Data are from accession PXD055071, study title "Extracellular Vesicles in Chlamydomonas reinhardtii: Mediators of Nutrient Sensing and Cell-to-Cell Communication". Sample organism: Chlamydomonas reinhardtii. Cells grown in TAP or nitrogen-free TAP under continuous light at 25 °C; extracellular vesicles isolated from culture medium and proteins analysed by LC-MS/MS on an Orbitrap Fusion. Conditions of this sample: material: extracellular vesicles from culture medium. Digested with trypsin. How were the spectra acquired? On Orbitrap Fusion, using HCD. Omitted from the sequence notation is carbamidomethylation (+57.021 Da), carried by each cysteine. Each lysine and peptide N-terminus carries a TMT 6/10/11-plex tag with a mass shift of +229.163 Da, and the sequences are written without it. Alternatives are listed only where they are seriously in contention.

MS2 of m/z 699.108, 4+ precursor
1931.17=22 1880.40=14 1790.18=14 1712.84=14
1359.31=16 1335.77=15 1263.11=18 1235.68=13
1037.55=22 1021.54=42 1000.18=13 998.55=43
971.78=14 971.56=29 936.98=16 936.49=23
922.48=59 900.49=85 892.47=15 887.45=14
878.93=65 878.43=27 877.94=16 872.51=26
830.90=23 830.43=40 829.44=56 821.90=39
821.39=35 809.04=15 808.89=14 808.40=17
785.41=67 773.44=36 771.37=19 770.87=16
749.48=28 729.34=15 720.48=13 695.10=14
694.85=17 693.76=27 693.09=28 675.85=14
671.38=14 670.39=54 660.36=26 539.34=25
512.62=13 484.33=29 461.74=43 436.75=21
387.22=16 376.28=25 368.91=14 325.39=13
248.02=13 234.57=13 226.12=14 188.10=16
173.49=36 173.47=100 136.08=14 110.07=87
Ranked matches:
1. ELVEEAHPYCTTIVHDADLVPR - 99%
Modifications: only the fixed ones
Molecular formula: C120[13C]4H194N31[15N]O39S
Cleavages seen: 12 of 21
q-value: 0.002
Taxon: Chlamydomonas reinhardtii
Ions assigned: 110.07 [imm(H)], 136.08 [imm(Y)], 461.74 [y8++], 484.33 [y4], 660.36 [y12-NH3++], 670.39 [y6], 694.85 [prec-NH3++++], 695.10 [prec-NH3++++ isotope], 729.34 [b10++], 770.87 [b11-H2O++], 771.37 [b11-H2O++ isotope], 785.41 [y7], 808.40 [b19+++], 821.39 [b12-H2O++], 821.90 [y14-NH3++], 829.44 [b5], 830.43 [y14++], 877.94 [b13-H2O++], 878.93 [y15++], 900.49 [b6], 922.48 [y8], 936.49 [b14++], 1021.54 [y9], 1037.55 [b7], 1235.68 [y11]